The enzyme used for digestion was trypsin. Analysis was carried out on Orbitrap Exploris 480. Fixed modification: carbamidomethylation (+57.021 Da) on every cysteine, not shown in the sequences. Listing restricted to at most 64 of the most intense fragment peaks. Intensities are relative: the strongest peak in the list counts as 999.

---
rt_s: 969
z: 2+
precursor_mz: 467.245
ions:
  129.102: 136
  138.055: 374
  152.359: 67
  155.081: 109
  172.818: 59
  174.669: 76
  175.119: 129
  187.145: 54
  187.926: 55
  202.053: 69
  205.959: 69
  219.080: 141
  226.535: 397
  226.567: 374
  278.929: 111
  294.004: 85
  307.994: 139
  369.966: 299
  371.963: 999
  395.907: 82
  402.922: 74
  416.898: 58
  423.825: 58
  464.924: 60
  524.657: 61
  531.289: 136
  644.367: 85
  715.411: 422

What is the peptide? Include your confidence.
1. AM[+15.9949]AIVQER, probability 0.99

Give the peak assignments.
y1: 175.119
y4: 531.289
y5: 644.367
y6: 715.411
b2: 219.080
b2-64: 155.081

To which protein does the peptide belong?
Vacuolar protein sorting-associated protein 1 (FOMPIDRAFT_1051435, S8E045, Fomitopsis schrenkii), residues 521 to 528.